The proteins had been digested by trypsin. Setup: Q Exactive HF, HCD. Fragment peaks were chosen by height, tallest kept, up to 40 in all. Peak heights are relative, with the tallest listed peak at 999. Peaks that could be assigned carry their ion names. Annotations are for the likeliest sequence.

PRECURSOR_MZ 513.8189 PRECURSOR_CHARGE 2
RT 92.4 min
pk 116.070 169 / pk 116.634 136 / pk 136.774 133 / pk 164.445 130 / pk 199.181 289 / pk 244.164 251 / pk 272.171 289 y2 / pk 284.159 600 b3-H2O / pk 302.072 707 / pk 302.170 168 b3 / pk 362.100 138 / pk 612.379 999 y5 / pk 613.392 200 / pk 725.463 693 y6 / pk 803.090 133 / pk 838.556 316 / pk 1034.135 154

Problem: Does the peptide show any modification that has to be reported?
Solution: No modifications to list.

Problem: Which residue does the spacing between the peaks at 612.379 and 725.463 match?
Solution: Spacing 113.084 -> leucine or isoleucine (L/I), residue mass 113.084.

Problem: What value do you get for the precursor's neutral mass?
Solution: The neutral mass is 1025.623 Da, from (m/z − 1.00728) × 2.

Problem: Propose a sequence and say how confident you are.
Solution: STLINLIPR
Assignment confidence: confident, 99%

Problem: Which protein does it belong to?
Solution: Multidrug ABC transporter ATP-binding protein (BSQ50_08155, A0A3S6QWH4, Liquorilactobacillus nagelii), residues 373 to 381.